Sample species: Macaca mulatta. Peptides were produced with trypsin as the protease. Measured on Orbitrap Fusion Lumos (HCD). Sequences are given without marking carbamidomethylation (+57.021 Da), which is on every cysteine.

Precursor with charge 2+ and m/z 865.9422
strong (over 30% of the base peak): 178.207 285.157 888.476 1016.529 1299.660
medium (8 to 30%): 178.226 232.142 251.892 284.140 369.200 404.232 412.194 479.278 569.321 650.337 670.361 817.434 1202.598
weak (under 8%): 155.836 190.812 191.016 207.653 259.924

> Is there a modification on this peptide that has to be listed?
No, none.

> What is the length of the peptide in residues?
The peptide is 15 residues long.

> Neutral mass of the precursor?
1729.870 Da, i.e. (m/z − 1.00728) × 2.

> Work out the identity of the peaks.
232.142,y2 +GR
369.200,y3 +H
569.321,y5 +SI
670.361,y6 +T
817.434,y7 +F
888.476,y8 +A
1016.529,y9 +Q
1202.598,y10 +W
1299.660,y11 +P
650.337,y11 2+
285.157,b3 +LGN
284.140,int. PW

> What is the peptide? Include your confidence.
LGNFPWQAFTSIHGR
Chance of being right: 0.99
Could also be: none close

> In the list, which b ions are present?
b3.

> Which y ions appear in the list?
y2, y3, y5, y6, y7, y8, y9, y10 and y11.

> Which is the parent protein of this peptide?
Complement C1r subcomponent-like protein (C1RL, H9EXP2), residues 253 to 267; number of other genes with the same peptide: 1.

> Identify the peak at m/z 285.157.
The signal at m/z 285.157 is annotated b3: the first 3 residues (LGN), charge 1+.